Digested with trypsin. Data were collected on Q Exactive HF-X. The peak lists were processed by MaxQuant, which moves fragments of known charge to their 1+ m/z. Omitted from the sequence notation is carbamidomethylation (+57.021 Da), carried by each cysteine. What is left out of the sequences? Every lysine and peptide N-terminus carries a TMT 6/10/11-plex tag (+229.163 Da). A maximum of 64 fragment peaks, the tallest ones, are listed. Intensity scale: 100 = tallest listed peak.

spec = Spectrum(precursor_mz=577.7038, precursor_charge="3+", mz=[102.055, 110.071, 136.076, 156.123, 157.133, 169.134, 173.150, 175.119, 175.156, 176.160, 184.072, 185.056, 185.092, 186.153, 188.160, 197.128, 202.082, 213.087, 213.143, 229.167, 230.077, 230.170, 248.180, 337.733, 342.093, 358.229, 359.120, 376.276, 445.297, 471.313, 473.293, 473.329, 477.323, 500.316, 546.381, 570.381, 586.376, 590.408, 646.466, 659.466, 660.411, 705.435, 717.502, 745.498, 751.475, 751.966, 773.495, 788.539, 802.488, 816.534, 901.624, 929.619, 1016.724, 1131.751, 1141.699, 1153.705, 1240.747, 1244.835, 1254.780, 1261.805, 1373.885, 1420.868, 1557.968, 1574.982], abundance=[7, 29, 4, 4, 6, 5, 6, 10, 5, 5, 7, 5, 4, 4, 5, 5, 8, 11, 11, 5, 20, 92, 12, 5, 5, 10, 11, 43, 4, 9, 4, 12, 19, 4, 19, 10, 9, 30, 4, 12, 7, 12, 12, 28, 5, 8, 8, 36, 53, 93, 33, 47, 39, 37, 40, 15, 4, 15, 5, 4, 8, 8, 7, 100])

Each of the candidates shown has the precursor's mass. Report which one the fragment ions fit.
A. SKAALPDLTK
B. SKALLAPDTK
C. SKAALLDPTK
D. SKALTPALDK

A

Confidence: 99%
Peak assignments:
tag ion	230.170
b(2)++	337.733
y(1)	376.276
y(2)	477.323
y(3)	590.408
a(2)	646.466
y(4)	705.435
a(3)	717.502
b(3)	745.498
a(4)	788.539
y(5)	802.488
b(4)	816.534
a(5)	901.624
b(5)	929.619
b(7)	1141.699
b(8)	1254.780